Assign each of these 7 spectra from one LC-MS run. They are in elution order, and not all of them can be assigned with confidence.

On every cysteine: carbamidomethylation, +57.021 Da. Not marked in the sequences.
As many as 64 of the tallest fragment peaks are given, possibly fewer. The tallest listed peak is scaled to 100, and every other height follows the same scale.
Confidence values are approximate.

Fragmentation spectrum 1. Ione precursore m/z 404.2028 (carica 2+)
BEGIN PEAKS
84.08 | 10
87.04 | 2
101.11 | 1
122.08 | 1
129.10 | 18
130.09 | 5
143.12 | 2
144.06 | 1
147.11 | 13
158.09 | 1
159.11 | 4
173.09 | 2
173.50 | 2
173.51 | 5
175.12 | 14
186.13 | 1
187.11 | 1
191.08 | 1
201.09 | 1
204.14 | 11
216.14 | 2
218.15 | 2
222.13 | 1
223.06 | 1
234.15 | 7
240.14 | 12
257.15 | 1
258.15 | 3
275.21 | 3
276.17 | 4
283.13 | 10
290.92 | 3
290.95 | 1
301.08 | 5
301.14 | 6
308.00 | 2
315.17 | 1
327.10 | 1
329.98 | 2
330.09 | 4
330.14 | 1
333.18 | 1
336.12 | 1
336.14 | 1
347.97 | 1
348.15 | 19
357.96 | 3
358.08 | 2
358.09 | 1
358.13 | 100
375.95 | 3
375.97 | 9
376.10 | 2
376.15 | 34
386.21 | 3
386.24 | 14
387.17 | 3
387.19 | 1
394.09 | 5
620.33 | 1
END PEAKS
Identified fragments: none made
Proposed peptide: no reliable match

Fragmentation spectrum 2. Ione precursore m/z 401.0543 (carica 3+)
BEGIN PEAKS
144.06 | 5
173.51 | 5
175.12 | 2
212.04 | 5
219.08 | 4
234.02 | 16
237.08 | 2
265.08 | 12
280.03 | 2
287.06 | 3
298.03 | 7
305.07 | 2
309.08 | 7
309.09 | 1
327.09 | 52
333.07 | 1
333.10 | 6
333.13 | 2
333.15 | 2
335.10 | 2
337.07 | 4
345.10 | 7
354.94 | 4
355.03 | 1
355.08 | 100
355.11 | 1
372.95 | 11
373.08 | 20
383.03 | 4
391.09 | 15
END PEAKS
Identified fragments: none made
Proposed peptide: no peptide assigned

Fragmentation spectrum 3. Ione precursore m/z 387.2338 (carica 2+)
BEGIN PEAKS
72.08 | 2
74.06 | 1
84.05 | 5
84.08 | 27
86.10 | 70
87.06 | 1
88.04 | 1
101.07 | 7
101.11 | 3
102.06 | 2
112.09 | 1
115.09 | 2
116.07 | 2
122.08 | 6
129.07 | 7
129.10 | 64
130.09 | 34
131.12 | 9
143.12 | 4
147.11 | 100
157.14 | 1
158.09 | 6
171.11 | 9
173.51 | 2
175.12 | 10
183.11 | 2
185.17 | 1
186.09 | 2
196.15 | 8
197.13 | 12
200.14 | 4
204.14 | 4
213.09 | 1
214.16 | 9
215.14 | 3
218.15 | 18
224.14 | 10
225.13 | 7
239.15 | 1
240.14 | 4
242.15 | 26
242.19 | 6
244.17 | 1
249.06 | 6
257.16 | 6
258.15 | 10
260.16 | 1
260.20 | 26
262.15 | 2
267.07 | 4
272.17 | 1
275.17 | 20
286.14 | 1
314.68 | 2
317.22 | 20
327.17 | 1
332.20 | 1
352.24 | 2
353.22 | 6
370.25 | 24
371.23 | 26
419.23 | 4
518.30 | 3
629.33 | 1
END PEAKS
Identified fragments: none made
Proposed peptide: unknown

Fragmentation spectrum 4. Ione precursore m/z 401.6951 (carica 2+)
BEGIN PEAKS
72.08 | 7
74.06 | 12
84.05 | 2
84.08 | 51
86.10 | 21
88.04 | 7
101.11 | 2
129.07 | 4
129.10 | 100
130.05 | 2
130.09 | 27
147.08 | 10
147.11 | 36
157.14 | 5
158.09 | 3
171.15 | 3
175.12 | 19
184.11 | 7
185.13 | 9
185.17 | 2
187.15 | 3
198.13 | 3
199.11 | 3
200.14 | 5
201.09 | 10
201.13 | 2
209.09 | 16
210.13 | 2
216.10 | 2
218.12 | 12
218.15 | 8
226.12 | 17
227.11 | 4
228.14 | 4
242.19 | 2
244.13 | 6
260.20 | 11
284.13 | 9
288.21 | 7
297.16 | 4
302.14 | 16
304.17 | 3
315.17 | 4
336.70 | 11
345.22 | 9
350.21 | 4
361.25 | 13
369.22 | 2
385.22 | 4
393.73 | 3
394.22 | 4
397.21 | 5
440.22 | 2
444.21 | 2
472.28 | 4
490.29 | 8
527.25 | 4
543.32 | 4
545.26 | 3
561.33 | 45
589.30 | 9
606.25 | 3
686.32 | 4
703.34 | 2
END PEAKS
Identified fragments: none made
Proposed peptide: no reliable match

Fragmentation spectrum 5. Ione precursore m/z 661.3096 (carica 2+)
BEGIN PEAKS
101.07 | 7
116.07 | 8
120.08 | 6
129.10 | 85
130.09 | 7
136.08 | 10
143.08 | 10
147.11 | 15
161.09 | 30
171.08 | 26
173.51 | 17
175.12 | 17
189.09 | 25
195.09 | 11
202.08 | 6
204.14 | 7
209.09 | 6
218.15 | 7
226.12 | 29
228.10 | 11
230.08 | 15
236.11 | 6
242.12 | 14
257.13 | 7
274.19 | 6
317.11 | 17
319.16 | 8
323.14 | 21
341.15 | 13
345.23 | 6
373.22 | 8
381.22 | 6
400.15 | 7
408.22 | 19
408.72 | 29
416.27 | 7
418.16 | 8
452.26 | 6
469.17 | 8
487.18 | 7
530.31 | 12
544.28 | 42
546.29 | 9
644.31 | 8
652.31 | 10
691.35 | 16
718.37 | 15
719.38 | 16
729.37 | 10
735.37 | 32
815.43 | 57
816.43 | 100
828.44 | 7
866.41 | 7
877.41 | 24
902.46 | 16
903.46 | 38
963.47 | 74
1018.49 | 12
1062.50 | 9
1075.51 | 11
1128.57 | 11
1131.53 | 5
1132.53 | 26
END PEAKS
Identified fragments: none made
Proposed peptide: unknown

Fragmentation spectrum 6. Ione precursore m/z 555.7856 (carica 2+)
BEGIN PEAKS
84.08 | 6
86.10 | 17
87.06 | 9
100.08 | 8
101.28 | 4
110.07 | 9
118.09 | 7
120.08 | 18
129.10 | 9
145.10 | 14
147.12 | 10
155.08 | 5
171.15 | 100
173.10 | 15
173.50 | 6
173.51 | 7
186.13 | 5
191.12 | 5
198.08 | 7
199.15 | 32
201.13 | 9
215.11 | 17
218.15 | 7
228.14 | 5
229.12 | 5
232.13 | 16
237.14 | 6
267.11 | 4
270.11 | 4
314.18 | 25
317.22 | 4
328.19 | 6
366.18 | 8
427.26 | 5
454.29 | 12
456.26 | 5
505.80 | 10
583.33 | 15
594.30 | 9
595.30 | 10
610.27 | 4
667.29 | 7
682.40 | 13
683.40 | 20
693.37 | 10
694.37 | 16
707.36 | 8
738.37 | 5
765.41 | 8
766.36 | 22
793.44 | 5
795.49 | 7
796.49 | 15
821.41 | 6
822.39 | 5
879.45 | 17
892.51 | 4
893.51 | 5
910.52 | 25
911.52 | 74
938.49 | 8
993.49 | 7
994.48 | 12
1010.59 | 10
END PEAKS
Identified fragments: none made
Proposed peptide: no reliable match

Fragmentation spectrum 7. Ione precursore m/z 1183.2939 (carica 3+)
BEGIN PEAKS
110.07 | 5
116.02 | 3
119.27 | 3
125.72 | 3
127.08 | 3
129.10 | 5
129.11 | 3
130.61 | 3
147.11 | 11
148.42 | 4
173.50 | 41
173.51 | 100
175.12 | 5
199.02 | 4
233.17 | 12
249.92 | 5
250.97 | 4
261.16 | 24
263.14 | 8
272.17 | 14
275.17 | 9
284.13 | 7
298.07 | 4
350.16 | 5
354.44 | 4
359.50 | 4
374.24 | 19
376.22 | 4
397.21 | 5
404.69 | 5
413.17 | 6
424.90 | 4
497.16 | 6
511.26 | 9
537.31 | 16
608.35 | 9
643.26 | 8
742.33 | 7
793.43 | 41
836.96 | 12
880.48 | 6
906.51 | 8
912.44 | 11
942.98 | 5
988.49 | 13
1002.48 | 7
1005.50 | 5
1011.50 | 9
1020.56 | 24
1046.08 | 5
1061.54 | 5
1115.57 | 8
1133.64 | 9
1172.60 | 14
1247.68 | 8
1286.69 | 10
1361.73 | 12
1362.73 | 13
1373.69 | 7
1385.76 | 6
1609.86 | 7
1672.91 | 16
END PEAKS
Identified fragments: none made
Proposed peptide: no peptide assigned

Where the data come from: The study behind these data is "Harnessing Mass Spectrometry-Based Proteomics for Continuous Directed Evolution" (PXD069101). Origin (species): Saccharomyces cerevisiae. Yeast OrthoRep populations carrying the Arabidopsis methionine synthases AtMS1 or AtMS2 were continuously evolved under rising selenomethionine in methionine-free medium. Label-free untargeted proteomics compared evolved with unevolved (starter) populations of each enzyme to assess target enzyme abundance and host methionine metabolic adaptation. Recorded for this sample: method: nano C18 LC, Orbitrap Fusion DDA, label-free. The digestion used trypsin. Fragmentation method: HCD.